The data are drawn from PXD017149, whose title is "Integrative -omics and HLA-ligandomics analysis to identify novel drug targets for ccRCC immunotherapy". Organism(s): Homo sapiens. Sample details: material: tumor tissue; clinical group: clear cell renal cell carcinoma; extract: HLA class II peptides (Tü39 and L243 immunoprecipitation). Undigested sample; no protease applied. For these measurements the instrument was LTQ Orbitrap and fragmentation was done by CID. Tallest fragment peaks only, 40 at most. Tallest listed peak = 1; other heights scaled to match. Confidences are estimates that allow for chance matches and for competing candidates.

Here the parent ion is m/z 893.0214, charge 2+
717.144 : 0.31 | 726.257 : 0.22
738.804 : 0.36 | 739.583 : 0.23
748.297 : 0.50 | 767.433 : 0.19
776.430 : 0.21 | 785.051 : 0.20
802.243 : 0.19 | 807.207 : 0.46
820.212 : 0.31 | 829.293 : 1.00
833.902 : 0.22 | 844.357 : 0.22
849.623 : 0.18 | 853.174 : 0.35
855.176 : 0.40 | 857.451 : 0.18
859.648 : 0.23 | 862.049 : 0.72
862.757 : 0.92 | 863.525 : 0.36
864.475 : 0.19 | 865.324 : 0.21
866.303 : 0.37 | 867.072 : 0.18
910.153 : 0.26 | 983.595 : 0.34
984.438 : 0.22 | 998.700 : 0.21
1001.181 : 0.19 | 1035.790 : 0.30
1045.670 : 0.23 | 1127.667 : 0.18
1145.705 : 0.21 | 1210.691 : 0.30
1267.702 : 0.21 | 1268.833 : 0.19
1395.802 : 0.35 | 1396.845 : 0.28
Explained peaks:
ion	m/z
b11	1210.691
b12 +G	1267.702
b13 +K	1395.802
b15²⁺ +VG	776.430
y11-NH3	1127.667
b15-H2O²⁺	767.433
Rank 1: TPTLVEVSRNLGKVGSK
Est. probability: 90%
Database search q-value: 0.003
From protein: Albumin (ALB, P02768)
Protein positions: 444-460
Taxon: Homo sapiens
Precursor neutral mass: 1784.028 Da
Order not fixed by the main ion series: T1-L11, V14-G15, S16-K17